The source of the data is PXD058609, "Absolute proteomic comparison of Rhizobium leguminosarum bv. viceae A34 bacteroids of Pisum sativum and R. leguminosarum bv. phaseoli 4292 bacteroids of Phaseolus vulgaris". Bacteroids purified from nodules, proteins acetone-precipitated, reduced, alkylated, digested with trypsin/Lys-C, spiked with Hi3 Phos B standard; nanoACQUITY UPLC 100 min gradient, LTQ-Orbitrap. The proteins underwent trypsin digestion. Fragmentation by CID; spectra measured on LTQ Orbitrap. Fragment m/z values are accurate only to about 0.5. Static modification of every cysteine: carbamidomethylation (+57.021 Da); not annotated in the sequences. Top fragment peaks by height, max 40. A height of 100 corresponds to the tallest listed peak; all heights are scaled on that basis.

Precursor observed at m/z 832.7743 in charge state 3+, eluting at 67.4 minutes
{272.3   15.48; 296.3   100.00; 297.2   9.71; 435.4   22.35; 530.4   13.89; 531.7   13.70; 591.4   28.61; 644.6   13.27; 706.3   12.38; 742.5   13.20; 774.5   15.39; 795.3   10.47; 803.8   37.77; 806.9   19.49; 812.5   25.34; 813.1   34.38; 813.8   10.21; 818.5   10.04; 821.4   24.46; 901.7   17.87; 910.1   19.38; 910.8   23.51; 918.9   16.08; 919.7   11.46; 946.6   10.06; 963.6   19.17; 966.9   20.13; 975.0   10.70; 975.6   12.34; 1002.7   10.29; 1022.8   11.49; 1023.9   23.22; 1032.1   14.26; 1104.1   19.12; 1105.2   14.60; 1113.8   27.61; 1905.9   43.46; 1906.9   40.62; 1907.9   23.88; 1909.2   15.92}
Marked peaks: {"591.4": "y4", "296.3": "y4 2+", "963.6": "y8", "812.5": "y14 2+", "918.9": "y16 2+", "975.0": "y17 2+", "813.8": "y21 3+", "435.4": "b4", "1905.9": "b18", "946.6": "y8-NH3", "1022.8": "y18-H2O 2+", "530.4": "b5-H2O", "272.3": "y2 or b3", "706.3": "y5 or y12 2+", "742.5": "y19 3+ or b20 3+", "1104.1": "b20-H2O 2+ or y19-H2O 2+", "1906.9": "b18 isotope"}
Top hit: GTLYLLPDRGYNAVGTVDYRPR (90%)
Modifications: none | Chemical formula: C112H174N32O33 | Precursor error: +3.6 ppm | Cleavages seen: 7 of 21 | Neutral mass: 2495.301 Da | Order not fixed by the main ion series: T2-Y4, P7-D8, R9-V14, G15-D18, Y19-R22